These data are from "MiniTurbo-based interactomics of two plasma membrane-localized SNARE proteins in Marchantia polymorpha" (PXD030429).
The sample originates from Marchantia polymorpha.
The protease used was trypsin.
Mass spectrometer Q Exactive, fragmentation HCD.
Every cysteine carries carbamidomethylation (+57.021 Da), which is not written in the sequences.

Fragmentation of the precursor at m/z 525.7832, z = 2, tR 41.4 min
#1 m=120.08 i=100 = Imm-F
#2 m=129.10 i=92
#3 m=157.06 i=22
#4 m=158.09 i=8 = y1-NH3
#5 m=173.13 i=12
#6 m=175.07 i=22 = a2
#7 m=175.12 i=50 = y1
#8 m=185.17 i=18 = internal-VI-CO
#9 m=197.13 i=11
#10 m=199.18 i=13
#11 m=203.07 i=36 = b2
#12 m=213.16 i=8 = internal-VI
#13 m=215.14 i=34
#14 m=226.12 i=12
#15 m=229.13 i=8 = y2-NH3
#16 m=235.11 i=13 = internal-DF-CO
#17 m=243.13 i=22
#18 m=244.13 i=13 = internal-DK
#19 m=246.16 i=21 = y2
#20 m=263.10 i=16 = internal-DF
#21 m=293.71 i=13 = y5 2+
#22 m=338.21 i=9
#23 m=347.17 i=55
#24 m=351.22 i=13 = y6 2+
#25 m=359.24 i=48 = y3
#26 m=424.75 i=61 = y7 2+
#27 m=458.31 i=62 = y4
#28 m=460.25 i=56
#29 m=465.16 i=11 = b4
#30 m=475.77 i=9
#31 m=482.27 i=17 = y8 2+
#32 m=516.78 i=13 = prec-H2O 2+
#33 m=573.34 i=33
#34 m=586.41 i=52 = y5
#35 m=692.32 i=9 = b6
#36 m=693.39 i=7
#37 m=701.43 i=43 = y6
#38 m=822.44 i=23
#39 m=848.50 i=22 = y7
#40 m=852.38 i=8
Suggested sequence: SDFDKVIAR
ID confidence: firm
Precursor error: +1.2 ppm; Intensity explained: 62%; From protein: Vesicle-fusing ATPase (AXG93_1847s1450, A0A176VH70); Residues: 797-805; Taxon: Marchantia polymorpha; Precursor neutral mass: 1049.552 Da